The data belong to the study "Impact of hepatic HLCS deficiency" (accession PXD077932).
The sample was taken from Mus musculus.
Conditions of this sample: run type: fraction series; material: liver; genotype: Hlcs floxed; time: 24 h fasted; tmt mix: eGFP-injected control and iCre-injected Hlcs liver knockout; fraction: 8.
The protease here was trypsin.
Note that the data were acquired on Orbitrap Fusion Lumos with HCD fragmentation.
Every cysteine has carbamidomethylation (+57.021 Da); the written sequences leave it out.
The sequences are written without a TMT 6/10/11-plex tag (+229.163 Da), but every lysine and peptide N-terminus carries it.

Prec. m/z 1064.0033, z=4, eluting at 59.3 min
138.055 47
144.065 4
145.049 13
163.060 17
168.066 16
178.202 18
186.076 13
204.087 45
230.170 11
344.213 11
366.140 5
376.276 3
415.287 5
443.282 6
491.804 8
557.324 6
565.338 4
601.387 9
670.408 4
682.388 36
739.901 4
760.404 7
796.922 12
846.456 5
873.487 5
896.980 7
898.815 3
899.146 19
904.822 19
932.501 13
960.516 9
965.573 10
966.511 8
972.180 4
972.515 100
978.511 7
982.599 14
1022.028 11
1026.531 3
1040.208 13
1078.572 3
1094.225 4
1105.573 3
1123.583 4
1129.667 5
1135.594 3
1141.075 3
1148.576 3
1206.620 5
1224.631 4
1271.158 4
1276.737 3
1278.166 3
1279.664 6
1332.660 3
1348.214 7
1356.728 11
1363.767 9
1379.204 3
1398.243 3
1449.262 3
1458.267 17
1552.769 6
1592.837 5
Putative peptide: NVNISYTVNDSFFPQRPQK with an N-glycan of composition HexNAc2Hex7 (+1540.529 Da) (unlocalised)
Confidence in the match: highly likely, 90%
Annotated peaks: 972.52 = Y1+++ | 138.06 = HexNAc fragment oxonium | 204.09 = HexNAc oxonium | 682.39 = y9++ | 904.82 = Y0+++ | 1458.27 = Y1++ | 168.07 = HexNAc-2H2O oxonium | 982.60 = y6 | 1040.21 = Y2+++ | 186.08 = HexNAc-H2O oxonium | 796.92 = y11++ | 1356.73 = Y0++ | 1022.03 = y15++ | 344.21 = b1 | 230.17 = cleaved tag | 965.57 = y6-NH3 | 601.39 = y3 | 1363.77 = y9 | 491.80 = y6++ | 978.51 = y14++ | 896.98 = y13++ | 443.28 = b2 | 557.32 = b3 | 1129.67 = y7 | 415.29 = a2 | 1592.84 = y11 | 846.46 = y12++ | 366.14 = HexHexNAc oxonium | 565.34 = y7++ | 1094.23 = Y3+++ | 144.07 = HexNAc fragment oxonium | 670.41 = b4 | 739.90 = y10++ | 376.28 = y1 | 1078.57 = y16++ | 1276.74 = y8 | 1135.59 = y17++ | 1332.66 = b10-NH3